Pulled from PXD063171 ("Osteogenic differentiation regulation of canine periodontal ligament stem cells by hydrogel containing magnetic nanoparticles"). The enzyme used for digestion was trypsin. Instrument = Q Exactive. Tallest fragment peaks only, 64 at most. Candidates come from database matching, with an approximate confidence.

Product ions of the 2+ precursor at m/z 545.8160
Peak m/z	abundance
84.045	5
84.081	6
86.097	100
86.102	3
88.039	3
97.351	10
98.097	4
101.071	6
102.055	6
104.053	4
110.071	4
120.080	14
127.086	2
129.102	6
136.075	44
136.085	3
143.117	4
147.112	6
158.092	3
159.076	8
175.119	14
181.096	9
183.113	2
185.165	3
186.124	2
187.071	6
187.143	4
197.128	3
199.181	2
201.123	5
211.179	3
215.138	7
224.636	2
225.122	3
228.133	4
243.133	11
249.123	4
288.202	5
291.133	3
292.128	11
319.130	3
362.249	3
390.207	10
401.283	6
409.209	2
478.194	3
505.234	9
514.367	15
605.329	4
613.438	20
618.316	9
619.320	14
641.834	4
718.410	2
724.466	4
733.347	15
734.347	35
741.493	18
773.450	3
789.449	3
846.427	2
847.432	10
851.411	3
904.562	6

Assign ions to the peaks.
175.119  y1
288.202  y2
401.283  y3
514.367  y4
613.438  y5
741.493  y6
904.562  y7
187.071  b2
478.194  b4
158.092  y1-NH3
724.466  y6-NH3
88.039  a1
159.076  a2
228.133  internal QV
292.128  internal YQ
84.045  immonium Q-NH3
86.097  immonium L/I
101.071  immonium Q
136.075  immonium Y

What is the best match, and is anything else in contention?
DAYQVLLLR - confident, 99%

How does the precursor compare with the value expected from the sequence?
Against the calculated m/z of 545.8164, the error is -0.7 ppm.

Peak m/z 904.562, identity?
m/z 904.562 = y7; the last 7 residues (YQVLLLR), charge 1+.